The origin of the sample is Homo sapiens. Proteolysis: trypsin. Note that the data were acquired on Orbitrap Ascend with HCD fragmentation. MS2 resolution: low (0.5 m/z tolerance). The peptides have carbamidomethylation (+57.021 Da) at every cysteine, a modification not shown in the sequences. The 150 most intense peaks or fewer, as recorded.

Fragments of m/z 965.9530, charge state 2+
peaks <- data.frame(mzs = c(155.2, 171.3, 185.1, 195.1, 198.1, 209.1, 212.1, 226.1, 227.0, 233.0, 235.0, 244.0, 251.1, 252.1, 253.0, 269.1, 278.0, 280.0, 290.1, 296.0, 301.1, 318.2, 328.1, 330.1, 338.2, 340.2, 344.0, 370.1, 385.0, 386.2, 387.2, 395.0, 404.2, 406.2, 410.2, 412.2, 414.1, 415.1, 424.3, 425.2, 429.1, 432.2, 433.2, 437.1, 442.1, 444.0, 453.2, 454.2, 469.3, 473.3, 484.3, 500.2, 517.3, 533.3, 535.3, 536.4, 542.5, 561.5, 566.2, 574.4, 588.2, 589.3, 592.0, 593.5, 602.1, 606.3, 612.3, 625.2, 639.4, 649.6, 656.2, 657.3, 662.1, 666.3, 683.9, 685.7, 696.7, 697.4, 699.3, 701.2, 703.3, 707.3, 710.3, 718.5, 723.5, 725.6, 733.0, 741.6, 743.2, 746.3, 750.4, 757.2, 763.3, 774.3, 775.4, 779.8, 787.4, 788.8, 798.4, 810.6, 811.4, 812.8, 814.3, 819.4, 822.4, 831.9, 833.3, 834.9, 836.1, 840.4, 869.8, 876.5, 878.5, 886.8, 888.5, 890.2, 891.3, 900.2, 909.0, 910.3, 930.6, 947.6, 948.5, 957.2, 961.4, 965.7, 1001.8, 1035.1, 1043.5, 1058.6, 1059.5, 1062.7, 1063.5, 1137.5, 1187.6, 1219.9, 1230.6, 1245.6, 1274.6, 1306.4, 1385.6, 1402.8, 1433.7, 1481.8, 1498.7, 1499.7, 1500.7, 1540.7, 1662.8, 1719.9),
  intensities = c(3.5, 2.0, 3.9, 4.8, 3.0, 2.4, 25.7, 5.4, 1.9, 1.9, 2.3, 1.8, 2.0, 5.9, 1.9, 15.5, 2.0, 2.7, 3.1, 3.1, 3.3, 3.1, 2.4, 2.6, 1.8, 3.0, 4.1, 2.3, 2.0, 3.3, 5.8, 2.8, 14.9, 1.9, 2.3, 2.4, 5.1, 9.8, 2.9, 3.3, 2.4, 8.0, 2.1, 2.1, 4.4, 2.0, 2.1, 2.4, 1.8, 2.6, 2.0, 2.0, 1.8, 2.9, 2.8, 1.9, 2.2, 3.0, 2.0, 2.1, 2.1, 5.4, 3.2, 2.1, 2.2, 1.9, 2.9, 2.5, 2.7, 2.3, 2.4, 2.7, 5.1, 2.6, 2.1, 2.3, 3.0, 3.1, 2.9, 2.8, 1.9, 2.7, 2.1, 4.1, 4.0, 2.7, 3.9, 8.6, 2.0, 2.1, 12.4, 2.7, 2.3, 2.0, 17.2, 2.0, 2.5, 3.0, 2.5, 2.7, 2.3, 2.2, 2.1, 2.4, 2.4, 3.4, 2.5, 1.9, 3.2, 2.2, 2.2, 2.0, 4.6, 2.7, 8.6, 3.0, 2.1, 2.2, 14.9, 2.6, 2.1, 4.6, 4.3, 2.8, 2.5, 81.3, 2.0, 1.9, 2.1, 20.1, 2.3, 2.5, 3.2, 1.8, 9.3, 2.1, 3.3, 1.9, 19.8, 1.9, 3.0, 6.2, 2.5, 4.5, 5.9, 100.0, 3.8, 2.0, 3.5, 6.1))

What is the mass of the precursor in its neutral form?
Evaluating 2 × (m/z − 1.00728) gives 1929.891 Da.

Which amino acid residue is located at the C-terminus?
It is arginine (R).

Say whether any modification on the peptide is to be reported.
Modified: yes (a heavy SILAC label on R17).

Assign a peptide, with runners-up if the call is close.
NPGYPQSEGLLGECMIR[Label:13C(6)15N(4)], probability 99%

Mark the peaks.
y1 (185.1); y4 (589.3); y6 (775.4); y7 (888.5); y9 (1058.6); y10 (1187.6); y11 (1274.6); y12 (1402.8); y13 (1499.7); y13²⁺ (750.4); y14 (1662.8); y16²⁺ (909.0); b2 (212.1); b3 (269.1); b4 (432.2); b6 (657.3); b10 (1043.5); y12-NH3 (1385.6); y13-H2O (1481.8); y13-H2O²⁺ (741.6); b2-NH3 (195.1); b3-H2O (251.1); b3-NH3 (252.1); b4-H2O (414.1); b4-NH3 (415.1); b6-H2O (639.4); a4 (404.2); b4+i (433.2); y9+i (1059.5); y13+i (1500.7)

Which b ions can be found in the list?
b2, b3, b4, b6 and b10.

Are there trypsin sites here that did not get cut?
None present.

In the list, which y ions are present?
y1, y4, y6, y7, y9, y10, y11, y12, y13, y14 and y16.